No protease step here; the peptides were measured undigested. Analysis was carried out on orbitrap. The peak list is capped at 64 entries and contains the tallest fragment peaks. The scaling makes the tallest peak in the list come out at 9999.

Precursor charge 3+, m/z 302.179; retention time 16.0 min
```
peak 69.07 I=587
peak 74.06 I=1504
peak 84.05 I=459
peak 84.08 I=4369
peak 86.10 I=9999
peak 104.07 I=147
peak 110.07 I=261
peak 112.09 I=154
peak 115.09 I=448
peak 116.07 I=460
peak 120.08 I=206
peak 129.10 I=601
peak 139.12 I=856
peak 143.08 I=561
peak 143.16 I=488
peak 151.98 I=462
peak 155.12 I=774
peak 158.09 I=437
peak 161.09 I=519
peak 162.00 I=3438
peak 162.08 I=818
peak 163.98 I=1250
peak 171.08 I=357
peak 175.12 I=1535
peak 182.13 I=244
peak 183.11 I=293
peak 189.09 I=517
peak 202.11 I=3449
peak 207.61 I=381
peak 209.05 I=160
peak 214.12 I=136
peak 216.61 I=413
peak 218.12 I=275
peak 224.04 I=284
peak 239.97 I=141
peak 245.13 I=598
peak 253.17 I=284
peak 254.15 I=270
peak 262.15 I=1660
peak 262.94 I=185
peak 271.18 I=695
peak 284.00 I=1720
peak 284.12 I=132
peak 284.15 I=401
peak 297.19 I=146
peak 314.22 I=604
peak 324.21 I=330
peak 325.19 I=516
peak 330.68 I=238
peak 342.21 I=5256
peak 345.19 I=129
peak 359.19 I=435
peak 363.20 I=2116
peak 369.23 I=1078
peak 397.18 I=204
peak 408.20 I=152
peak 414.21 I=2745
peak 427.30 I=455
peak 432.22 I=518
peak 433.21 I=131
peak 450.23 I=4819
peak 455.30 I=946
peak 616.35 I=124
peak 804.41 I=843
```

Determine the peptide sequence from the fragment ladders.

Precursor at m/z 302.179 and 3+, hence neutral mass 903.515 Da.

y ions read from the C-terminal end; the starting point is water plus a proton (19.018):
y1 175.12: +156.10 = R
y2 262.15: +87.03 = S
y3 363.20: +101.05 = T
y4 450.23: +87.03 = S
The whole peptide (MH+) lies 454.29 above the last y ion, matching a gap that this step does not resolve

The b ions, taken from the N-terminus, build up from a proton (1.007):
b? 271.18: +270.17 = a gap that this step does not resolve
b? 342.21: +71.03 = A
b? 455.30: +113.09 = L/I

Partial sequence: <gap 270.17>ALSTSR. Leu and Ile weigh the same, so both are written L.

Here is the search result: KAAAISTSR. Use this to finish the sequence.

KAA accounts for the 270.17 gap (calc. 270.169).
Peptide mass: 903.514 Da (calculated).

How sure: confident, 99%
Matched peaks: 74.06 -> imm. T, 84.08 -> imm. K-NH3, 86.10 -> imm. L/I, 112.09 -> imm. R-NH3, 115.09 -> AA-CO internal, 143.08 -> AA internal, 158.09 -> y1-NH3, 161.09 -> ST-CO internal, 171.08 -> ST-H2O internal, 175.12 -> y1, 182.13 -> b2-H2O, 183.11 -> b2-NH3, 189.09 -> ST internal, 214.12 -> AAA internal, 216.61 -> y4-H2O 2+, 245.13 -> y2-NH3, 253.17 -> b3-H2O, 254.15 -> b3-NH3, 262.15 -> y2, 271.18 -> b3, 314.22 -> a4, 324.21 -> b4-H2O, 325.19 -> b4-NH3, 342.21 -> b4, 345.19 -> y3-H2O, 363.20 -> y3, 427.30 -> a5, 432.22 -> y4-H2O, 433.21 -> y4-NH3, 450.23 -> y4, 455.30 -> b5, 616.35 -> y6-H2O